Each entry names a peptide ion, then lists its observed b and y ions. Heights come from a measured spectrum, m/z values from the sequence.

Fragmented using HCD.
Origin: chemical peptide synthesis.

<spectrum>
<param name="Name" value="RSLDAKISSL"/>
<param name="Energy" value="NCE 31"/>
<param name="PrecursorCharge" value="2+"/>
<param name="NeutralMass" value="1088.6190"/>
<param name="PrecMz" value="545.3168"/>
<mzs>132.102 219.134 306.166 336.195 392.737 436.253 472.251 479.769 543.289 618.382 671.383 784.468 871.500</mzs>
<intensities>160 360 200 150 519 440 569 330 539 90 999 490 110</intensities>
<label>"y1" "y2" "y3" "b6^2" "b7^2" "b8^2" "b4" "b9^2" "b5" "y6" "b6" "b7" "b8"</label>
</spectrum>

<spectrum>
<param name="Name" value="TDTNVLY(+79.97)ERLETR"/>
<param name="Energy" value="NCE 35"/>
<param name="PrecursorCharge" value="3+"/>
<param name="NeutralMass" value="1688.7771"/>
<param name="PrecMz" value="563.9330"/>
<mzs>175.119 217.082 276.167 337.701 402.222 518.293 523.737 580.279 629.813 686.835 737.359 794.872 1046.467 1159.551</mzs>
<intensities>649 410 559 70 60 60 370 999 370 250 430 70 70 60</intensities>
<label>"y1" "b2" "y2" "y5^2" "y6^2" "y4" "y7^2" "y8^2" "y9^2" "y10^2" "y11^2" "y12^2" "y7" "y8"</label>
</spectrum>

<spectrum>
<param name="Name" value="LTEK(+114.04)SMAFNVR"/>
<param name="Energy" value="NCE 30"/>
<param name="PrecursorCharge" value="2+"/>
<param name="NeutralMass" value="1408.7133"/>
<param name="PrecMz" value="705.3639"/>
<mzs>175.119 215.139 274.187 344.182 388.230 533.777 535.299 586.320 598.298 606.336 648.822 673.352 737.376 804.392 824.408 875.429 1022.498 1066.546 1195.589 1296.636</mzs>
<intensities>120 90 60 10 140 170 210 60 120 310 230 40 350 10 999 30 10 290 190 30</intensities>
<label>"y1" "b2" "y2" "b3" "y3" "y8^2" "y4" "b4" "y9^2" "y5" "y10^2" "b5" "y6" "b6" "y7" "b7" "b8" "y8" "y9" "y10"</label>
</spectrum>

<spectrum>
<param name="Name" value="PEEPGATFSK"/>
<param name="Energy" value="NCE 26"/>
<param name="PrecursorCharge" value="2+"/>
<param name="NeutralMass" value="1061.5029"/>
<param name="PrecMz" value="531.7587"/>
<mzs>147.113 227.103 234.145 354.190 356.145 381.213 482.261 581.257 610.320 682.304 707.372 829.373 836.415 916.405 965.457</mzs>
<intensities>30 569 60 30 599 50 50 30 60 20 999 20 500 20 250</intensities>
<label>"y1" "b2" "y2" "y7^2" "b3" "y3" "y4" "b6" "y6" "b7" "y7" "b8" "y8" "b9" "y9"</label>
</spectrum>

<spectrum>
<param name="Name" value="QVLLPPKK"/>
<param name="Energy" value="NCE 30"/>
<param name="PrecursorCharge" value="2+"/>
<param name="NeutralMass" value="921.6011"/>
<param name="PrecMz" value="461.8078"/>
<mzs>147.113 228.134 235.160 275.208 341.218 372.261 388.755 469.313 582.397 695.481</mzs>
<intensities>110 90 20 30 130 80 20 999 120 220</intensities>
<label>"y1" "b2" "y4^2" "y2" "b3" "y3" "b7^2" "y4" "y5" "y6"</label>
</spectrum>

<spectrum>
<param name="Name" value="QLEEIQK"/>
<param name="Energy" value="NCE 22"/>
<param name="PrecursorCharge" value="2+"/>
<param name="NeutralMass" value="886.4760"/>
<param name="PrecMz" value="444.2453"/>
<mzs>147.113 242.150 275.171 323.674 371.193 380.216 388.255 517.298 613.319 646.341 741.378 759.425</mzs>
<intensities>510 198 427 135 31 31 531 645 31 999 42 104</intensities>
<label>"y1" "b2" "y2" "y5^2" "b3" "y6^2" "y3" "y4" "b5" "y5" "b6" "y6"</label>
</spectrum>

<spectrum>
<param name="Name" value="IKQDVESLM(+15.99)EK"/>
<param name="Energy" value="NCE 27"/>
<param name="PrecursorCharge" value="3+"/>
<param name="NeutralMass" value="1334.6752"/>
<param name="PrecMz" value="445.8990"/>
<mzs>147.113 242.186 243.140 268.641 276.155 292.674 312.157 357.195 370.245 400.711 423.191 485.272 536.275 584.340 611.803 623.307 713.383 752.349 800.415 851.418 966.445 1094.503</mzs>
<intensities>40 90 210 40 120 60 120 70 40 20 380 519 250 220 360 999 50 470 30 20 30 20</intensities>
<label>"y1" "b2" "b4^2" "y4^2" "y2" "b5^2" "y5^2" "b6^2" "b3" "b7^2" "y3" "b4" "y4" "b5" "y10^2" "y5" "b6" "y6" "b7" "y7" "y8" "y9"</label>
</spectrum>